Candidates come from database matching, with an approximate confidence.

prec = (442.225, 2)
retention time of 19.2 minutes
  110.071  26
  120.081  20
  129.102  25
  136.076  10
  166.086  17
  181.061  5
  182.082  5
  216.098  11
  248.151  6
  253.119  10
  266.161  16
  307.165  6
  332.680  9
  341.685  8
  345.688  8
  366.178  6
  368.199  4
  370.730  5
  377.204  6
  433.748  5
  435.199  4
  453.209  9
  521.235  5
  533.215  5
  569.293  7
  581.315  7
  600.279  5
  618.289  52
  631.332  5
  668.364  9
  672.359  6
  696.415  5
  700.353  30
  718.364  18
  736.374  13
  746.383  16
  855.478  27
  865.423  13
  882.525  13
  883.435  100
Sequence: HKPPGGGSF
Chance of being right: 99%
Modifications: none | Molecular formula: C40H58N12O11 | Calculated mass: 882.4348 Da | Intensity explained: 44% | Cleavages seen: 5 of 8 | Protein: Tumor necrosis factor receptor superfamily member 4 (TNFRSF4, P43489) | Position in protein: 251-259 | Organism: Homo sapiens | Residues whose order the peaks leave open: P4-G7
Fragment ions:
  110.071 H immonium
  120.081 F immonium
  166.086 y1
  248.151 b2-H2O
  253.119 y2
  266.161 b2
  307.165 b7-H2O 2+
  366.178 int. PPGGG
  453.209 int. PPGGGS
  521.235 y6
  600.279 y7-H2O
  618.289 y7
  631.332 b7
  700.353 b8-H2O
  718.364 b8
  746.383 y8

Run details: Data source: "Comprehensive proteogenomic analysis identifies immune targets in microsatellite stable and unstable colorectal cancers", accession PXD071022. The sample derives from Homo sapiens. Conditions of this sample: material: primary tumor tissue (colon); clinical group: colorectal adenocarcinoma; extract: HLA class I peptides (W6/32 immunoprecipitation). No protease digestion was performed before the peptides were measured. Instrument = Orbitrap Ascend.